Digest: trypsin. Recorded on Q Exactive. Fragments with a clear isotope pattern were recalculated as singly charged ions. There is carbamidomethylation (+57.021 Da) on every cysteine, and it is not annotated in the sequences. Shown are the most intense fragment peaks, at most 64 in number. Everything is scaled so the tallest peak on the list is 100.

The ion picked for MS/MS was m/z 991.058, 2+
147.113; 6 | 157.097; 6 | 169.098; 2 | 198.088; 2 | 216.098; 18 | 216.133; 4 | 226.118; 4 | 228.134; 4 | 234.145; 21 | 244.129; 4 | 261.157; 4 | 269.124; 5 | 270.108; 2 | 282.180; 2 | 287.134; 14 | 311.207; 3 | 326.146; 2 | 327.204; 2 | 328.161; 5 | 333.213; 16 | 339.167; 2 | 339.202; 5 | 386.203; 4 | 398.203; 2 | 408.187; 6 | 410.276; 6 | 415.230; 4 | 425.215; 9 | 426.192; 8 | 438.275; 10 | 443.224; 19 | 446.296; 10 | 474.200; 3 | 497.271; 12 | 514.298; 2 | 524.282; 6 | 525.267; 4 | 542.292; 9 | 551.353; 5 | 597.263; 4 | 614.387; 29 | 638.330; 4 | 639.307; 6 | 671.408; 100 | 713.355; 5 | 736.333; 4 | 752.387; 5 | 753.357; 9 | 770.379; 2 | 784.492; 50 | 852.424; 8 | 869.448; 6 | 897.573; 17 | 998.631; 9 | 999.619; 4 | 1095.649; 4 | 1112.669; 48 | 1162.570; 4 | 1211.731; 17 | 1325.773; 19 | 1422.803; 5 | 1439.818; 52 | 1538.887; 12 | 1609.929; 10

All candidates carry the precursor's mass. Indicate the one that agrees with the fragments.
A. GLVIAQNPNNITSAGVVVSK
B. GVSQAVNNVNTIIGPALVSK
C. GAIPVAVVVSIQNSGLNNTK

GVSQAVNNVNTIIGPALVSK, listed as B. Matching the b and y ions to the spectrum gives 3 for A, 21 for B and 3 for C.

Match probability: 0.99
Peak identities: 147.113 [y1], 157.097 [b2], 169.098 [int(PA)], 198.088 [int(SQ-H2O)], 216.098 [int(SQ)], 216.133 [a3], 226.118 [b3-H2O], 234.145 [y2], 244.129 [b3], 269.124 [int(SQA-H2O)], 282.180 [int(PAL)], 287.134 [int(SQA)], 328.161 [int(VNN)], 333.213 [y3], 339.202 [int(IGPA)], 386.203 [int(VSQA)], 415.230 [a5], 425.215 [b5-H2O], 443.224 [b5], 446.296 [y4], 514.298 [a6], 524.282 [b6-H2O], 525.267 [b6-NH3], 542.292 [b6], 614.387 [y6], 638.330 [b7-H2O], 639.307 [b7-NH3], 671.408 [y7], 753.357 [b8-NH3], 770.379 [b8], 784.492 [y8], 852.424 [b9-NH3], 869.448 [b9], 897.573 [y9], 998.631 [y10], 1095.649 [y11-NH3], 1112.669 [y11], 1211.731 [y12], 1325.773 [y13], 1422.803 [y14-NH3], 1439.818 [y14], 1538.887 [y15], 1609.929 [y16]